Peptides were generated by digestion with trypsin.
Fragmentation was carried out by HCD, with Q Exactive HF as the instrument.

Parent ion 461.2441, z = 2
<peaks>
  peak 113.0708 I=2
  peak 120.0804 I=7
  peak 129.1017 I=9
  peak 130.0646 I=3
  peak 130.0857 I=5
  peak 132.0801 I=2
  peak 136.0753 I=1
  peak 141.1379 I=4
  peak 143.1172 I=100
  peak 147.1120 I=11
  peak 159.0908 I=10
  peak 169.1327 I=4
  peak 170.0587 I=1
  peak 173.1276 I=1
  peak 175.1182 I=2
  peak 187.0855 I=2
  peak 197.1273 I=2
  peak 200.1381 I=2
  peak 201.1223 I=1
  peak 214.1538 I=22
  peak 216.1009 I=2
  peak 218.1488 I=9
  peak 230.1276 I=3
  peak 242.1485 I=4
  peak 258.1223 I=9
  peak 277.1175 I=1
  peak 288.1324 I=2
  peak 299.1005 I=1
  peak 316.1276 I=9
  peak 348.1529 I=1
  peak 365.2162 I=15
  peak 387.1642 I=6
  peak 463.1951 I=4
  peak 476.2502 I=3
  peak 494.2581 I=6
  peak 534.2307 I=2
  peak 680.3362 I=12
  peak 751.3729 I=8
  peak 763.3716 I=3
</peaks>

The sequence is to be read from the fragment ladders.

Precursor record: m/z 461.2441 | charge 2+ | neutral mass 920.474 Da.

The y ladder begins at 19.018 (water plus a proton) and is read from the C-terminus:
y1 147.1120: +128.0942 = K
y2 218.1488: +71.0368 = A
y3 365.2162: +147.0674 = F
y4 494.2581: +129.0419 = E
y5 680.3362: +186.0781 = W
y6 751.3729: +71.0367 = A
Remainder from the last y ion to MH+: 170.11 = L/I with the terminal +57.02

For the matched peptide, [Carbamidomethyl]-LAWEFAK, the calculated mass is 920.476 Da. The steps do not tell L from I, so the letters chosen there are not shown by the ladders.

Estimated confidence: highly likely
Assigned peaks: immonium F 120.0804; y1-18 129.1017; y1-17 130.0857; a1 143.1172; y1 147.1120; immonium W 159.0908; y2-18 200.1381; y2-17 201.1223; a2 214.1538; y2 218.1488; int AW-28 230.1276; b2 242.1485; int AW 258.1223; int EF 277.1175; int WE-28 288.1324; int WE 316.1276; int EFA 348.1529; y3 365.2162; int AWE 387.1642; int WEF 463.1951; y4-18 476.2502; y4 494.2581; int AWEF 534.2307; y5 680.3362; y6 751.3729